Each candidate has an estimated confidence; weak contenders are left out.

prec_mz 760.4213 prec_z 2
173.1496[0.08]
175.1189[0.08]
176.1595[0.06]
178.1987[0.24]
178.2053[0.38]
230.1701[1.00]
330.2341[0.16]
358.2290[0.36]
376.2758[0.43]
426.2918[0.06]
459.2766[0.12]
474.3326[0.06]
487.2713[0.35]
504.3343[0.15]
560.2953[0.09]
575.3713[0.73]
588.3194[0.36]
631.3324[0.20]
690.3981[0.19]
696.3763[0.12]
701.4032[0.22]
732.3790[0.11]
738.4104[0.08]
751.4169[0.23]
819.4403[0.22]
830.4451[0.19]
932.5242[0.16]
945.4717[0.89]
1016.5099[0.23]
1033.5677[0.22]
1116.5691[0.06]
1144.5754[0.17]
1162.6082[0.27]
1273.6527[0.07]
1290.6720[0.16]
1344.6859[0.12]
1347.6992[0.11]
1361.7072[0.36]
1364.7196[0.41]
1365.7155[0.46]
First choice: [TMT6plex]-QETIEDAQK[TMT6plex] - confident, 99%
Molecular formula: C59[13C]8H112N14[15N]2O23
Explained intensity: 68%
Bond coverage: 8 of 8
Taxon: Mus musculus
Observed mass: 1518.828 Da
Peaks accounted for: tag ion (230.1701), a(1) (330.2341), b(1) (358.2290), y(1) (376.2758), a(2) (459.2766), b(2) (487.2713), y(2) (504.3343), y(3) (575.3713), b(3) (588.3194), y(4) (690.3981), b(4) (701.4032), precursor-H2O 2+ (751.4169), y(5) (819.4403), b(5) (830.4451), y(6) (932.5242), b(6) (945.4717), b(7) (1016.5099), y(7) (1033.5677), a(8) (1116.5691), b(8) (1144.5754), y(8) (1162.6082)

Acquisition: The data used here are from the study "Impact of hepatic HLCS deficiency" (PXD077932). Origin (species): Mus musculus. Experimental condition: run type: fraction series; material: liver; genotype: Hlcs floxed; time: 24 h fasted; tmt mix: eGFP-injected control and iCre-injected Hlcs liver knockout; fraction: 11. Enzyme: trypsin. Fragmentation was carried out by HCD, with Orbitrap Fusion Lumos as the instrument.